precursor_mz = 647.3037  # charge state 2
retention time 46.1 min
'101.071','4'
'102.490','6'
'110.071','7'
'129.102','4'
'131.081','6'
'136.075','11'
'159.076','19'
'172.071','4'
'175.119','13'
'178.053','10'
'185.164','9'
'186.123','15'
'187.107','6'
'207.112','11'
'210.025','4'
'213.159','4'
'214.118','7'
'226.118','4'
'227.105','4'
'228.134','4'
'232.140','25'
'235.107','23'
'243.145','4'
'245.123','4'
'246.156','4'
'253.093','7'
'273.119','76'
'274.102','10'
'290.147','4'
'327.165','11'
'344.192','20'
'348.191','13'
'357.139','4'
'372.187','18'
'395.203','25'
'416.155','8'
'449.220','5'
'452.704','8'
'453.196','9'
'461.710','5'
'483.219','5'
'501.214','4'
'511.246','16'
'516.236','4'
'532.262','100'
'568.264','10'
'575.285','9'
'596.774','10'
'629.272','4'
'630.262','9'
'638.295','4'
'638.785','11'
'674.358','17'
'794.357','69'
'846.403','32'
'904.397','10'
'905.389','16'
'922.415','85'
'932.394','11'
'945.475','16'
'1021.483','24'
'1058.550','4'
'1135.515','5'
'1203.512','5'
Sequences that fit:
* TGNVQFDHYGR (prob. 99%)
Calculated mass: 1292.5898 Da; Error: +2.4 ppm; Cleavages seen: 9 of 10; Observed mass: 1292.593 Da; Peptide ends: one end was not made by the enzyme
Peak annotations: Q immonium at 101.071, H immonium at 110.071, a2 at 131.081, Y immonium at 136.075, b2 at 159.076, internal GN at 172.071, y1 at 175.119, internal NV-CO at 186.123, internal NV at 214.118, internal VQ at 228.134, y2 at 232.140, a3 at 245.123, internal DH at 253.093, b3 at 273.119, a4 at 344.192, b4 at 372.187, y3 at 395.203, internal DHY at 416.155, y7-H2O 2+ at 452.704, y7-NH3 2+ at 453.196, y7 2+ at 461.710, b5-NH3 at 483.219, y8 2+ at 511.246, y4 at 532.262, y9 2+ at 568.264, y10 2+ at 596.774, y5-H2O at 629.272, y5-NH3 at 630.262, precursor-H2O 2+ at 638.295, precursor-NH3 2+ at 638.785, y6 at 794.357, y7-H2O at 904.397, y7-NH3 at 905.389, y7 at 922.415, y8 at 1021.483

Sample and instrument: Biological source: Sus scrofa domesticus. Synaptosomes were solubilised in digitonin or LMNG, with optional anti-GluA2 pre-depletion, then GluA4 complexes were purified by nanobody. Eluates were reduced, alkylated and trypsin-digested, then desalted on stage tips. Nano-LC C18 Q Exactive Plus DDA top15; MaxQuant LFQ/iBAQ. Recorded for this sample: material: cerebellar synaptosome AMPA receptor complexes; treatment: GluA4 nanobody (Nb74) pull-down. Peptides were produced with trypsin as the protease. Fragmentation was carried out by HCD, with Q Exactive Plus as the instrument.